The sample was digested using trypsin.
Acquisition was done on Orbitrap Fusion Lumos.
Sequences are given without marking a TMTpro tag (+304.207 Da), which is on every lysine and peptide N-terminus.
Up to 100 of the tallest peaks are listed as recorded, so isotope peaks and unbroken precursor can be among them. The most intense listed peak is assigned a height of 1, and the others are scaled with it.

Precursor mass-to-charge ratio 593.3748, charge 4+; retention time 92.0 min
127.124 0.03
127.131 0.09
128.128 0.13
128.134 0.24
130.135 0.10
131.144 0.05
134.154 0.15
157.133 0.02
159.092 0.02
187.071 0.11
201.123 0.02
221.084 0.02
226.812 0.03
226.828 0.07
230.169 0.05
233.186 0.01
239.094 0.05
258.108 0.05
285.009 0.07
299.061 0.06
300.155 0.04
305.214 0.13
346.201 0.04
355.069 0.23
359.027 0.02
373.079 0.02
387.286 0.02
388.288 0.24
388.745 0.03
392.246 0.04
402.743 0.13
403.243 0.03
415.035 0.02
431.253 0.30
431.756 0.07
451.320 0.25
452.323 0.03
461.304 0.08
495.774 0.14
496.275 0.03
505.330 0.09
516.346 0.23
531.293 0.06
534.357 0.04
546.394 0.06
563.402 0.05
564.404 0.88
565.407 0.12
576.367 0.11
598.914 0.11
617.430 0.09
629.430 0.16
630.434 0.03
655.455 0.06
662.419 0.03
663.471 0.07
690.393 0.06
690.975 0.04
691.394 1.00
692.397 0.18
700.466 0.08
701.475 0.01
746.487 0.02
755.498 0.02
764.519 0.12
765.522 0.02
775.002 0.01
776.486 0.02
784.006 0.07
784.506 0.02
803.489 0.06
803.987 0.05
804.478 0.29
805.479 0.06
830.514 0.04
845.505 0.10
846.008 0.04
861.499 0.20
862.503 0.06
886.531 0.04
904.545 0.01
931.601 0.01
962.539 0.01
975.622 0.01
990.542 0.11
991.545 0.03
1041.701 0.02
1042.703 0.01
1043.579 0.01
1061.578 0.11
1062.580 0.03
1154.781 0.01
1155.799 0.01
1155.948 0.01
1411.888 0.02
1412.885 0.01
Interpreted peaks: 691.394: b4; 564.404: y2; 804.478: b5; 451.320: y1; 128.134: reporter; 516.346: internal KT-H2O; 861.499: b6; 692.397: b4 iso1; 134.154: reporter; 128.128: reporter; 305.214: whole tag; 565.407: y2 iso1; 764.519: y4; 576.367: b3; 187.071: internal AD; 598.914: y5++; 1061.578: b8; 990.542: b7; 130.135: reporter; 845.505: b11-H2O++; 505.330: b2; 617.430: internal ALK; 127.131: reporter; 663.471: y3; 784.006: y9++; 805.479: b5 iso1; 546.394: y2-H2O; 655.455: y6++; 862.503: b6 iso1; 258.108: internal GEA; 131.144: reporter; 690.975: y7++; 846.008: b11-H2O++ iso1; 392.246: b1; 534.357: internal KT; 300.155: internal LAD; 1062.580: b8 iso1; 127.124: reporter; 991.545: b7 iso1; 452.323: y1 iso1; 201.123: internal TV; 746.487: y8-H2O++; 784.506: y9++ iso1; 765.522: y4 iso1; 755.498: y8++; 776.486: a5; 775.002: y9-H2O++
Leading candidate: SLADIGEALKTVLK
Match confidence: high, 99%
Modified residues: only the fixed ones
Precursor mass error: -0.6 ppm
Intensity explained: 69%
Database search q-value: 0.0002
Precursor neutral mass: 2369.470 Da